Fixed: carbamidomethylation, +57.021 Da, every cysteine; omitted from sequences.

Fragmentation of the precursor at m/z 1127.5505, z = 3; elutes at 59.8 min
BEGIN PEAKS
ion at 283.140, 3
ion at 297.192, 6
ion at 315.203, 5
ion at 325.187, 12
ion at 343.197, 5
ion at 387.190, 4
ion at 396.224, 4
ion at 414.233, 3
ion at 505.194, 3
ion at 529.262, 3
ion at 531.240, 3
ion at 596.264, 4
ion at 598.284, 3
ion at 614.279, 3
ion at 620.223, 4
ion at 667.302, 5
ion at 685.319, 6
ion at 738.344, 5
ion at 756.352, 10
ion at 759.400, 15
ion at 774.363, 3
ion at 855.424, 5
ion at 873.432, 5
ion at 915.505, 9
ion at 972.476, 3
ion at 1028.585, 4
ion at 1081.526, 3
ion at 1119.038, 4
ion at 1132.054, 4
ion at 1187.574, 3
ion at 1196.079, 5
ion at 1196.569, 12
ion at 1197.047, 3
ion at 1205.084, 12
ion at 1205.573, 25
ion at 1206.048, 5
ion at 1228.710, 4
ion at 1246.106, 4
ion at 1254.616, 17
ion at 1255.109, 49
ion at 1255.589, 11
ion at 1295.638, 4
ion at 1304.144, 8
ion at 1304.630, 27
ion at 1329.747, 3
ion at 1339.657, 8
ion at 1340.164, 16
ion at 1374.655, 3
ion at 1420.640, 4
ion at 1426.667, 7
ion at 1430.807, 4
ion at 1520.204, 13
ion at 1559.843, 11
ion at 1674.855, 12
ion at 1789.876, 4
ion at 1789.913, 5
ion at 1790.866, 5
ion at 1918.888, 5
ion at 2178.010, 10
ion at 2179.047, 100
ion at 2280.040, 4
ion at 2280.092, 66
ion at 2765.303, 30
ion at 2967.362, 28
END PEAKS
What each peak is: 759.400 -> y7 | 915.505 -> y8 | 1028.585 -> y9 | 1228.710 -> y11 | 1329.747 -> y12 | 1430.807 -> y13 | 1559.843 -> y14 | 1674.855 -> y15 | 1789.876 -> y16 | 2179.047 -> y19 | 2280.092 -> y20 | 1205.084 -> y21++ | 1254.616 -> y22++ | 1304.144 -> y23++ | 1339.657 -> y24++ | 2765.303 -> y25 | 1426.667 -> y26++ | 2967.362 -> y27 | 343.197 -> b4 | 414.233 -> b5 | 529.262 -> b6 | 774.363 -> b9 | 873.432 -> b10 | 1081.526 -> y19-NH3++ | 1132.054 -> y20-NH3++ | 1196.079 -> y21-H2O++ | 1196.569 -> y21-NH3++ | 1246.106 -> y22-NH3++ | 1295.638 -> y23-NH3++ | 1374.655 -> y25-NH3++ | 325.187 -> b4-H2O | 396.224 -> b5-H2O | 598.284 -> b7-H2O | 685.319 -> b8-H2O | 756.352 -> b9-H2O | 855.424 -> b10-H2O | 315.203 -> a4 | 387.190 -> int. SIAD | 505.194 -> int. PYED | 620.223 -> int. PYEDD | 1255.109 -> y22++ 13C | 1340.164 -> y24++ 13C | 1790.866 -> y16 13C
Peptide matches:
* AASIADSSAVVETPYEDDETTSLLRPQQSTAK 0.99
Modified residues: none
Precursor error: +0.9 ppm
Matched intensity: 77%
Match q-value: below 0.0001
Protein: MAM3 protein (SMACR_03450, A0A8S8ZVM4)
Taxon: Sordaria macrospora
Neutral mass: 3379.630 Da

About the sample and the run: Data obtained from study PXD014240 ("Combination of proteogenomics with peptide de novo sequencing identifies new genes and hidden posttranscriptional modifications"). The sample originates from Sordaria macrospora. Experimental condition: strain: R19027 (wild type); genotype: wild type; genome: PRJNA391581; material: mycelium; time: 7 days; medium: BMM liquid medium; method: trypsin digestion, pH 8. The peptides come from proteins digested with trypsin.